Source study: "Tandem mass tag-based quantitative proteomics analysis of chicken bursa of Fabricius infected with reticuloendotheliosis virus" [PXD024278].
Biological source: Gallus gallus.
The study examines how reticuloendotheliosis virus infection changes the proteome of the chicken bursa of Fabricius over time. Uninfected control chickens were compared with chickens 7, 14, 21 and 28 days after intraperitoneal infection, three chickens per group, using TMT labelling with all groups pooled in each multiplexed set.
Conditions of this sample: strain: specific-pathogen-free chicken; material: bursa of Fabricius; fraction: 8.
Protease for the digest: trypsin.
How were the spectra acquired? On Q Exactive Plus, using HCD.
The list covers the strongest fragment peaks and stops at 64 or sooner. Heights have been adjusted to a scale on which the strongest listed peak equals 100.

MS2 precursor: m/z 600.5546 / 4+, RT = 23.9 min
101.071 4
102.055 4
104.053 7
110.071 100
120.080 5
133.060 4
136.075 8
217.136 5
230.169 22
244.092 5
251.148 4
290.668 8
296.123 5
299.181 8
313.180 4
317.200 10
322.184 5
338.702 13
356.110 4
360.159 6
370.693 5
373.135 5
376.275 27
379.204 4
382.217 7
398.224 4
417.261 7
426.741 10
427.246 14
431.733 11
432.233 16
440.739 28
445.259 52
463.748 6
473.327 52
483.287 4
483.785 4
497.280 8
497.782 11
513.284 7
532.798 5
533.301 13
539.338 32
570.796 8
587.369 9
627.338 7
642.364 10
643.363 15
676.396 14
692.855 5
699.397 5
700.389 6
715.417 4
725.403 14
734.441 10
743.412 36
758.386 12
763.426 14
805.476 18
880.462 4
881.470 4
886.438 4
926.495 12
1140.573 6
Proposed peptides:
  (tmt)-SQPTDQEMLDVYSHYK(tmt) | 99%
Molecular formula: C100[13C]8H165N23[15N]2O34S | Theoretical neutral mass: 2398.1881 Da | Matched intensity: 55% | Backbone bonds with an ion: 14 of 15 | Order taken from the database: P3-T4
Interpreted peaks: 110.071 is H immonium; 445.259 is b2; 539.338 is y2; 376.275 is y1; 230.169 is intact tag; 643.363 is b4; 676.396 is y3; 763.426 is y4; 427.246 is b2-H2O; 338.702 is y3 2+; 758.386 is b5; 926.495 is y5; 317.200 is b1; 136.075 is Y immonium; 570.796 is y7 2+; 104.053 is M immonium; 417.261 is a2; 627.338 is y8 2+; 382.217 is y4 2+; 513.284 is y6 2+; 360.159 is internal MLD; 463.748 is y5 2+; 692.855 is y9 2+; 373.135 is internal DQE; 244.092 is internal DQ; 102.055 is E immonium; 886.438 is b6; 101.071 is Q immonium
Likely also present: (tmt)-DSPITHIAFNPK(tmt) (3+, m/z 600.01): 473.327 is y2; 587.369 is y3; 642.364 is b4; 734.441 is y4; 743.412 is b5; 805.476 is y5